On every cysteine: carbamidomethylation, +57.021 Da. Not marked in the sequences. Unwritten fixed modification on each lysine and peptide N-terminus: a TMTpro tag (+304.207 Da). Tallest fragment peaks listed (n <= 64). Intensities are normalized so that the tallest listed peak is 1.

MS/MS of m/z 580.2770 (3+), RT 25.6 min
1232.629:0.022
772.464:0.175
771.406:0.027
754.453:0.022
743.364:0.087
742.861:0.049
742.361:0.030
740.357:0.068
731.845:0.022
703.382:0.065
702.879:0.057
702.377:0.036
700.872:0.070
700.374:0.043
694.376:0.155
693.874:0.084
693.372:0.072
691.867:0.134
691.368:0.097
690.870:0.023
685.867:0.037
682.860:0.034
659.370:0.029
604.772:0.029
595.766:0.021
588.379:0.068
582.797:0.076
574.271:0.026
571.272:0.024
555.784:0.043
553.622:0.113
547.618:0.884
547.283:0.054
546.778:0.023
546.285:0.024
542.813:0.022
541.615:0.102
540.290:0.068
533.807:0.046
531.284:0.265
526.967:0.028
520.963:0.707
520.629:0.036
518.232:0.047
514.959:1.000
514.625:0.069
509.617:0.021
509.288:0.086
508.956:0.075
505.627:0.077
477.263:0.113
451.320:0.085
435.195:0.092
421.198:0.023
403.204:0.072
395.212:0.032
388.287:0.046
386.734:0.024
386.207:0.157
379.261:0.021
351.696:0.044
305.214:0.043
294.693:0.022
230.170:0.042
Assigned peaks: 451.320 (y1), 588.379 (y2), 294.693 (y2²⁺), 772.464 (y4), 386.734 (y4²⁺), 477.263 (b2), 754.453 (y4-H2O), 582.797 (y7-H3PO4²⁺), 546.285 (b3-H3PO4), 351.696 (b4-H3PO4²⁺), 435.195 (b5-H3PO4²⁺), 595.766 (b8-H3PO4²⁺), 547.618 (prec-H3PO4³⁺), 574.271 (prec-H2O³⁺), 305.214 (tag ion)
Sequences that fit:
- GDS(ph)RS(ph)PSHK (almost certain)
PTMs: phosphorylation on S3 and phosphorylation on S5 | Formula: C54[13C]14H115N17[15N]4O27P2 | Error: -0.3 ppm | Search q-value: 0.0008 | Source protein: Serine/arginine repetitive matrix protein 2 (SRRM2, Q9UQ35) | Position in protein: 2725-2733 | Species: Homo sapiens | Order not fixed by the main ion series: G1-D2, S3-S5, P6-S7

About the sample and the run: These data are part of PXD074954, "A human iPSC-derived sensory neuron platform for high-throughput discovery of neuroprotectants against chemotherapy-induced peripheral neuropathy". Sample origin: Homo sapiens. The sample: run type: fraction series; extract: Fe-NTA phosphopeptide enrichment; fraction: 21. Peptides were produced with trypsin as the protease. Tandem mass spectra were obtained on Orbitrap Ascend by means of HCD fragmentation.